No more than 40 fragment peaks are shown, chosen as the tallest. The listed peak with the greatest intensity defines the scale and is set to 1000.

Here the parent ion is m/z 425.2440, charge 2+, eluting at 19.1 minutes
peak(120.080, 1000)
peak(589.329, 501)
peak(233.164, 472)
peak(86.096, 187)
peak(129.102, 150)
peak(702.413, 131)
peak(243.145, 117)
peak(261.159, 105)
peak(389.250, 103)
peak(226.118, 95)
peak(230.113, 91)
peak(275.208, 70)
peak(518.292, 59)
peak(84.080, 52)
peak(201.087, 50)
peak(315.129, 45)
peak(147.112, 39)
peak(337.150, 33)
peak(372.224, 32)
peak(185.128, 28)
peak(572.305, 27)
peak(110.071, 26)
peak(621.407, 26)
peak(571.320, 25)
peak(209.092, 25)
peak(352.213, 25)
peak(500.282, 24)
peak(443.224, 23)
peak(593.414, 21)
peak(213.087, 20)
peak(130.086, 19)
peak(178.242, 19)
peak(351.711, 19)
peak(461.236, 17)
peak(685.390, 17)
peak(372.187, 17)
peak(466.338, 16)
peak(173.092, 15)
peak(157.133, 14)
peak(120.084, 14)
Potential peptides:
1) FLAENKK | 0.99
PTMs: none
Chemical formula: C39H64N10O11
Calculated mass: 848.4756 Da
Error: -2.5 ppm
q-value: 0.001
Measured neutral mass: 848.473 Da
Marked peaks:
peak(120.080, 1000) = Imm-F
peak(589.329, 501) = y(5)
peak(233.164, 472) = a(2)
peak(86.096, 187) = Imm-L/I
peak(129.102, 150) = y(1)-18
peak(702.413, 131) = y(6)
peak(243.145, 117) = internal NK
peak(261.159, 105) = b(2)
peak(389.250, 103) = y(3)
peak(226.118, 95) = ?
peak(230.113, 91) = ?
peak(275.208, 70) = y(2)
peak(518.292, 59) = y(4)
peak(84.080, 52) = Imm-K-17
peak(201.087, 50) = internal AE
peak(315.129, 45) = internal AEN
peak(147.112, 39) = y(1)
peak(337.150, 33) = ?
peak(372.224, 32) = y(3)-17
peak(185.128, 28) = internal LA
peak(572.305, 27) = y(5)-17
peak(110.071, 26) = ?
peak(621.407, 26) = ?
peak(571.320, 25) = y(5)-18
peak(209.092, 25) = ?
peak(352.213, 25) = ?
peak(500.282, 24) = y(4)-18
peak(443.224, 23) = b(4)-18
peak(593.414, 21) = ?
peak(213.087, 20) = ?
peak(130.086, 19) = y(1)-17
peak(178.242, 19) = ?
peak(351.711, 19) = y(6)(2+)
peak(461.236, 17) = b(4)
peak(685.390, 17) = y(6)-17
peak(372.187, 17) = internal ENK
peak(466.338, 16) = ?
peak(173.092, 15) = internal AE-28
peak(157.133, 14) = internal LA-28
peak(120.084, 14) = ?

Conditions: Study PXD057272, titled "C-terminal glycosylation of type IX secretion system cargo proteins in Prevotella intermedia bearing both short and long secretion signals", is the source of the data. The origin of the sample is Prevotella intermedia ATCC 25611 = DSM 20706. The sample: strain: ATCC 25611; medium: brain-heart infusion and tryptic soy broth with hemin, vitamin K and cysteine; time: 24 h growth. Digestion enzyme: trypsin. Fragmentation: HCD; instrument: Orbitrap Fusion Lumos.